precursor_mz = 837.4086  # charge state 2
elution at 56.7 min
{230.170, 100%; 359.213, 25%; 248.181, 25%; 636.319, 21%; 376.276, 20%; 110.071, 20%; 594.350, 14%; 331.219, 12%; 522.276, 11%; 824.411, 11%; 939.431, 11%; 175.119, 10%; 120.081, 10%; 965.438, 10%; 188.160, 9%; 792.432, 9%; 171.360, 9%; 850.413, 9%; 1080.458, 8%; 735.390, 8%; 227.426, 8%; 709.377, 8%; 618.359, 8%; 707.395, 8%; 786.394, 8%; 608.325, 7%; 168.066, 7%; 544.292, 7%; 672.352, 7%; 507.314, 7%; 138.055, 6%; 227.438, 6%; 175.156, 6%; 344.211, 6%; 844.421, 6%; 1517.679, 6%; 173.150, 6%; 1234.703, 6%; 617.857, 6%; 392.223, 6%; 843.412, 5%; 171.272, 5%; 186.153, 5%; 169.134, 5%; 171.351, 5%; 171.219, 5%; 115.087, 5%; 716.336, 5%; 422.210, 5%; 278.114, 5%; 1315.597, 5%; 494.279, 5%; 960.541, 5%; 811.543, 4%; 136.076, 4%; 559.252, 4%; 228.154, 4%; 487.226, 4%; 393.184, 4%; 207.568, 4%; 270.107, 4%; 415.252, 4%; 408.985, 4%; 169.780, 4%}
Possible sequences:
  (tmt)-EYNVN(deam)DDSMK(tmt) (0.99)
Modifications: a TMT 6/10/11-plex tag on the N-terminus, deamidation on N5 and a TMT 6/10/11-plex tag on K10
Chemical formula: C65[13C]8H114N14[15N]2O26S
Monoisotopic mass: 1672.8020 Da
Precursor mass error: +0.4 ppm
Share of listed intensity explained: 51%
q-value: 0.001
Organism: Homo sapiens
Observed mass: 1672.803 Da
Residues the ladder does not order: none
Peaks accounted for:
- 136.08: imm Y
- 230.17: intact tag
- 331.22: a_1
- 359.21: b_1
- 376.28: y_1
- 494.28: a_2
- 507.31: y_2
- 522.28: b_2
- 594.35: y_3
- 608.33: a_3
- 636.32: b_3
- 707.40: a_4
- 709.38: y_4
- 735.39: b_4
- 824.41: y_5
- 850.41: b_5
- 939.43: y_6
- 965.44: b_6
- 1080.46: b_7
- 1315.60: y_9

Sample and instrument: organism=Homo sapiens. Experimental condition: strain: HUDEP2; material: cells; mixed conditions: wild type and HBB knockout. The digest was prepared with trypsin. Run on LTQ Orbitrap, fragmented with HCD.